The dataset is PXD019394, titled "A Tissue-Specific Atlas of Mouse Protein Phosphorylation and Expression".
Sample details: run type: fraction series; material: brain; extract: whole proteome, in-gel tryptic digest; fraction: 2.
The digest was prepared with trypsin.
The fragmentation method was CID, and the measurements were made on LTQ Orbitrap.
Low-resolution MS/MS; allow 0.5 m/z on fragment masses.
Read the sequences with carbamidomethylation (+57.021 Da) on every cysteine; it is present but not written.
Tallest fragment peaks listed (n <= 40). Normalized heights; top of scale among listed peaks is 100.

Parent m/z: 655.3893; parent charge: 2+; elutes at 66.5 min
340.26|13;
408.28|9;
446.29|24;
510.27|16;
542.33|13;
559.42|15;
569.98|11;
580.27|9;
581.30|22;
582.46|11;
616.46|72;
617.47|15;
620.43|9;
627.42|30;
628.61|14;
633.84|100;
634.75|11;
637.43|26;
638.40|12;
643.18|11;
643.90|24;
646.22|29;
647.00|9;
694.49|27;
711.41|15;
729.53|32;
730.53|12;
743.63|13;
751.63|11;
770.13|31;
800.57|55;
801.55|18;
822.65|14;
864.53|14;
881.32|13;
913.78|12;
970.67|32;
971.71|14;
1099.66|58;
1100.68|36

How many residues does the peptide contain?
The peptide has 13 residues.

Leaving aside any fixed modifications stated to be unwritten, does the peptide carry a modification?
Negative.

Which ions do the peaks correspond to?
b3+ 340.26
y4+ 446.29
b5+ 510.27
y5+ 559.42
b6+ 581.30
b6+ isotope 582.46
y6+ 616.46
y6+ isotope 617.47
b7+ 694.49
y7+ 729.53
y7+ isotope 730.53
b8+ 751.63
y8+ 800.57
y8+ isotope 801.55
b9+ 864.53
y9+ 913.78
y10+ 970.67
y10+ isotope 971.71
y11+ 1099.66
y11+ isotope 1100.68

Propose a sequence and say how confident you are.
{"PIEGLALGLGLEK": "99%"}

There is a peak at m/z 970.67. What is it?
The ion y10+ accounts for m/z 970.67: the last 10 residues (GLALGLGLEK), charge 1+.

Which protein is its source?
Voltage-dependent R-type calcium channel subunit alpha-1E (Cacna1e, Q61290), residues 833 to 845.